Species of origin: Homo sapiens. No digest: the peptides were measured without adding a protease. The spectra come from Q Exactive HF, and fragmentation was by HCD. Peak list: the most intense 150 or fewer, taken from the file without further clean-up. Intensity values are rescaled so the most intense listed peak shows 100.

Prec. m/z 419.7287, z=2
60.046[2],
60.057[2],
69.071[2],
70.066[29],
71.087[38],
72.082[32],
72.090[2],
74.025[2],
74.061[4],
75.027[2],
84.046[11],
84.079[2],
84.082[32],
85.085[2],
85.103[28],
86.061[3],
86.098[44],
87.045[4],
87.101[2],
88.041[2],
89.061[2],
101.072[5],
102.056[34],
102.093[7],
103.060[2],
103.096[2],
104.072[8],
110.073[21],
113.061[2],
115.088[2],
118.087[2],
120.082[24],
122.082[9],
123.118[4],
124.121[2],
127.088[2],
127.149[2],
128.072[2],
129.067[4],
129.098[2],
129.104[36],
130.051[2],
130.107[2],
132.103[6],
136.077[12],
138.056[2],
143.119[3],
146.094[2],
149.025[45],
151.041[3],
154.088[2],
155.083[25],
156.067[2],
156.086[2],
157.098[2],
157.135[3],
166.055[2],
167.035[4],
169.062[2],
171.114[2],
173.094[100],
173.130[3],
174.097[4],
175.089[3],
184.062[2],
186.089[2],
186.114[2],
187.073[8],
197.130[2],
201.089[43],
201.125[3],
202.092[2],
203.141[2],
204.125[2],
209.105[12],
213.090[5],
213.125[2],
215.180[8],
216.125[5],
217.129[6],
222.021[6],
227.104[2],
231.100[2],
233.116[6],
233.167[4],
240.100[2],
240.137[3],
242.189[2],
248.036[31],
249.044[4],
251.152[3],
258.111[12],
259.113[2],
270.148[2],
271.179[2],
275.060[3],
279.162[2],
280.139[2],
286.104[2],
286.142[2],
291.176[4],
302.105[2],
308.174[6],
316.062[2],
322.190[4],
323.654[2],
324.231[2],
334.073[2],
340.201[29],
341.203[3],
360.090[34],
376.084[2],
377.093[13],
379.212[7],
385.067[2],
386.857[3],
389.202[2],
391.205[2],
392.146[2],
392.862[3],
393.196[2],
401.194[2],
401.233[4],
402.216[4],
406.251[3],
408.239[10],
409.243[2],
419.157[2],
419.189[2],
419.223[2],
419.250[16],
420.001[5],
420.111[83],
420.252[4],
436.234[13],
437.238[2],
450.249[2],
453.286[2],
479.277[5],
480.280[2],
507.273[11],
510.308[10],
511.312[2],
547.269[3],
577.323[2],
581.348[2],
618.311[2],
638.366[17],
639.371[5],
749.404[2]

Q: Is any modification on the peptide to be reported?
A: The answer is no.

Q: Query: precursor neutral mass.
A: Evaluating 2 × (m/z − 1.00728) gives 837.443 Da.

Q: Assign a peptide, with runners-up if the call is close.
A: AEGAGLHAL
Estimated probability: 0.99

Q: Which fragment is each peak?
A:
immonium E-18 84.05
immonium L/I 86.10
immonium L/I isotope 87.10
immonium E 102.06
immonium E isotope 103.06
immonium H 110.07
y1 132.10
a2 173.09
a2 isotope 174.10
internal GAG 186.09
b2 201.09
b2 isotope 202.09
y2 203.14
b3-18 240.10
b3 258.11
b3 isotope 259.11
y6^2+ 291.18
internal GLH 308.17
y3-18 322.19
y3 340.20
y3 isotope 341.20
internal AGLH 379.21
y4 453.29
y5 510.31
y5 isotope 511.31
y6 581.35
b7-18 618.31
y7 638.37
y7 isotope 639.37
y8-18 749.40

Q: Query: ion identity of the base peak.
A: Identity of m/z 173.094: a2 - the first 2 residues (AE), charge 1+, minus CO.

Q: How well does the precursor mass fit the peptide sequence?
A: The m/z calculates to 419.7245, so the error is +10.0 ppm.

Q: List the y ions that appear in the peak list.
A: y1, y2, y3, y4, y5, y6 and y7.

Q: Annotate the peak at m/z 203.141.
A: The ion y2 accounts for m/z 203.141: the last 2 residues (AL), charge 1+.